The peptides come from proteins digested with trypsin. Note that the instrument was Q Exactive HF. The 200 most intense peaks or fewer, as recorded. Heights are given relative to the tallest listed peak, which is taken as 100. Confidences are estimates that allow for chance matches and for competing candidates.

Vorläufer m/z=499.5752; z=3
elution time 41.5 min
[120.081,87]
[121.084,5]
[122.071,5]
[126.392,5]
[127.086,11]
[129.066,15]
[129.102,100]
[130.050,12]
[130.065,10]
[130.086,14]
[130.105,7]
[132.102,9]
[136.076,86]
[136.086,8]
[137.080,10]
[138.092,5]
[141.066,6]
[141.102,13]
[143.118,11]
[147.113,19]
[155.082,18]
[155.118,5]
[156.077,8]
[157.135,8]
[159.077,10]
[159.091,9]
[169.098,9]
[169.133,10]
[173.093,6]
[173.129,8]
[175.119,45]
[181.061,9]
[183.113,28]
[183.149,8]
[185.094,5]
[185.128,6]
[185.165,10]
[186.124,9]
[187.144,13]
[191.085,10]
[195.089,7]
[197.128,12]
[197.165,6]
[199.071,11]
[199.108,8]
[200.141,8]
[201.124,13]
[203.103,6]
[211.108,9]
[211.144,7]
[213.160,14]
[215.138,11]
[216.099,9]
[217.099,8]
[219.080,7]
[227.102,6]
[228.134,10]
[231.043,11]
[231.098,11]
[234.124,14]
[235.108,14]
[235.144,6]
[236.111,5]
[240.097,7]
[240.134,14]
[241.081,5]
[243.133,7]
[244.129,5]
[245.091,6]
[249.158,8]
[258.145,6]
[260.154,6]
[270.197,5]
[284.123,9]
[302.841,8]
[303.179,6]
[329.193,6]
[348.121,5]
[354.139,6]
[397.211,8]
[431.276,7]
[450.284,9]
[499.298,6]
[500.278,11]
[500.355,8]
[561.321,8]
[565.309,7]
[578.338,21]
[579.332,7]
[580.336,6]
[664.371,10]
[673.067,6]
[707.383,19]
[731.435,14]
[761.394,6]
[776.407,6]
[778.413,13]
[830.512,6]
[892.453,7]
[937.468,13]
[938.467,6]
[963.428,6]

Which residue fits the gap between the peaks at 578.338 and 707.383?
Gap of 129.045 observed, consistent with residue mass 129.043 for glutamate (E).

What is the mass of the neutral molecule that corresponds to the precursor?
M = (m/z − 1.00728) × 3 = 1495.704 Da.

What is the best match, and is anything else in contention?
* LNFDDNAEFRQK	very strong

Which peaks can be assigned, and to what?
m/z 120.08: immonium F
m/z 121.08: immonium F iso1
m/z 129.10: y1-H2O
m/z 130.09: y1-NH3
m/z 138.09: y2(2+)
m/z 147.11: y1
m/z 200.14: a2
m/z 211.11: b2-NH3
m/z 228.13: b2
m/z 258.15: y2-NH3
m/z 431.28: y3
m/z 561.32: y4-NH3
m/z 578.34: y4
m/z 707.38: y5
m/z 761.39: y6-NH3
m/z 778.41: y6
m/z 892.45: y7
Probably mixed in: M[Oxidation]AELPGSEVDFKR/3 at m/z 498.91, with y1 175.12, b2 219.08, b3 348.12, y3 450.28, y4 565.31, y8 937.47